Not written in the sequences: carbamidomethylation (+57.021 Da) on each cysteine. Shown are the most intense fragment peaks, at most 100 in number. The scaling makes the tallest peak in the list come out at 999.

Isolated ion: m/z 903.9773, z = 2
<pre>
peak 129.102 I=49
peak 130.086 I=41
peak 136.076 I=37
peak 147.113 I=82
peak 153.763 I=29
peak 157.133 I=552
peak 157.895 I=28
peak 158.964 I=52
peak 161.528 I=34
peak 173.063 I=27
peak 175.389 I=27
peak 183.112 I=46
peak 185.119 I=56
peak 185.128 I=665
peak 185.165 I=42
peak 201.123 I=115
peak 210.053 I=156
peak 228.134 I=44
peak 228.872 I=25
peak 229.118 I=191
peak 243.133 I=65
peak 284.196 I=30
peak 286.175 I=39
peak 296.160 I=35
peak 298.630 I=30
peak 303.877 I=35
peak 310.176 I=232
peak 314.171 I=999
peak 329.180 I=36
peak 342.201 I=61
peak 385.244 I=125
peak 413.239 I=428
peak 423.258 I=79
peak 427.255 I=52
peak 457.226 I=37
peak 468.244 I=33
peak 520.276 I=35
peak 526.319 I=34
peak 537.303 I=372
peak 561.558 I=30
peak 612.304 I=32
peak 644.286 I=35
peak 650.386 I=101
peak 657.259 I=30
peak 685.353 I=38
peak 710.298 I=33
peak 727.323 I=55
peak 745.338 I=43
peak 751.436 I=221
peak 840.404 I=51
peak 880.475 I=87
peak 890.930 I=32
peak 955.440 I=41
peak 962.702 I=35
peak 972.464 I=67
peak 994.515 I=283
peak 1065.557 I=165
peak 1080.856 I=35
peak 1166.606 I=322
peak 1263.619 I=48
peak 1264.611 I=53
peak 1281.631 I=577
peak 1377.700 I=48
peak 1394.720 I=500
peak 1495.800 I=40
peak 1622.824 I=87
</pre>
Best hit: AIEVLDTANETINIYK
Certainty: almost certain, 99%
Modifications: none
Chemical formula: C80H131N19O28
Monoisotopic mass: 1805.9411 Da
Precursor error: -0.6 ppm
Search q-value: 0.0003
Protein match: Putative CorA-like transport protein (NCAV_1238, A0A2K5ARZ6)
Location: 226-241
Annotated peaks: 129.102 is y1-H2O | 130.086 is y1-NH3 | 136.076 is Imm-Y | 147.113 is y1 | 157.133 is a2 | 185.128 is b2 | 201.123 is EV-CO internal | 228.134 is IN internal | 229.118 is EV internal | 243.133 is IE internal | 286.175 is a3 | 296.160 is b3-H2O | 310.176 is y2 | 314.171 is b3 | 329.180 is TIN internal | 342.201 is IEV internal | 385.244 is a4 | 413.239 is b4 | 423.258 is y3 | 457.226 is EVLD internal | 520.276 is y4-NH3 | 526.319 is b5 | 537.303 is y4 | 650.386 is y5 | 751.436 is y6 | 880.475 is y7 | 994.515 is y8 | 1065.557 is y9 | 1166.606 is y10 | 1263.619 is y11-H2O | 1264.611 is y11-NH3 | 1281.631 is y11 | 1377.700 is y12-NH3 | 1394.720 is y12 | 1622.824 is y14

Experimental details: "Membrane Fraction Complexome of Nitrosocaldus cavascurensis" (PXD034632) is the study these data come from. Biological source: Candidatus Nitrosocaldus cavascurensis. Sample conditions: material: cell membrane fraction; medium: freshwater medium with 1 mM ammonium chloride and 1 mM pyruvate; setting: bioreactor batch culture at 68 °C, pH 7.0; extract: n-dodecyl-beta-D-maltoside solubilized membrane proteins, blue-native PAGE gel bands. The proteins were cleaved with trypsin. The instrument was Q Exactive HF. Processing: isotope clusters collapsed and converted to charge 1; other peaks left as measured.